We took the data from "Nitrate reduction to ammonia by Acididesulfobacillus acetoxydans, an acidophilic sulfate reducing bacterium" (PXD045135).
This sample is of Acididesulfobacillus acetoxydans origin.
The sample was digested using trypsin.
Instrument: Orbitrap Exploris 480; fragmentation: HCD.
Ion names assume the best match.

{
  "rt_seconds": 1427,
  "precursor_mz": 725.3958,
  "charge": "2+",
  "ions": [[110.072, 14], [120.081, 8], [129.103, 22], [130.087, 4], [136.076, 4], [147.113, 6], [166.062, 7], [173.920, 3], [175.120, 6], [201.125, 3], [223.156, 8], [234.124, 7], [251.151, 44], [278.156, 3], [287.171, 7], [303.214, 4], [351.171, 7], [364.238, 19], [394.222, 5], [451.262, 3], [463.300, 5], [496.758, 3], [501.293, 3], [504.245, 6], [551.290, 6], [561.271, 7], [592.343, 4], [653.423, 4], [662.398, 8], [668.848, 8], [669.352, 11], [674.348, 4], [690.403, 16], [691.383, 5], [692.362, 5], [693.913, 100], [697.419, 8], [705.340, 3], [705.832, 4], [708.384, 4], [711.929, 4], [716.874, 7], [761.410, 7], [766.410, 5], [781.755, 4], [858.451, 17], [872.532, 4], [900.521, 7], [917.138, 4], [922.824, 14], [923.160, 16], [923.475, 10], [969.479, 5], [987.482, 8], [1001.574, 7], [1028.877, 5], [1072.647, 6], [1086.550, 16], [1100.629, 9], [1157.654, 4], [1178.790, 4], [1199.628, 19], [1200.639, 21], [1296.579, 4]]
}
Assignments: b(2) = 251.151 | y(1)-H2O = 129.103 | y(11) iso1 = 1200.639 | b(3) = 364.238 | y(11) = 1199.628 | y(8) = 858.451 | y(10) = 1086.550 | H immonium = 110.072 | y(12) 2+ iso1 = 669.352 | y(9) = 987.482 | y(12) 2+ = 668.848 | a(2) = 223.156 | y(5) = 561.271 | precursor-NH3 2+ = 716.874 | y(1) = 147.113 | y(4) = 504.245 | y(9)-H2O = 969.479 | b(4) = 463.300 | y(1)-NH3 = 130.087 | b(5) = 592.343 | y(6) = 674.348 | y(2) = 278.156
Leading candidate: LHLVEPSLGPEMK
Assignment confidence: confident
Other candidates: none
PTMs: none | Calculated monoisotopic mass: 1448.7697 Da | Precursor error: +5.0 ppm | Explained intensity: 43% | Cleavages seen: 10 of 12 | From protein: Carbamoyl phosphate synthase large chain (carB, A0A8S0XCU6) | Organism: Acididesulfobacillus acetoxydans | Observed mass: 1448.777 Da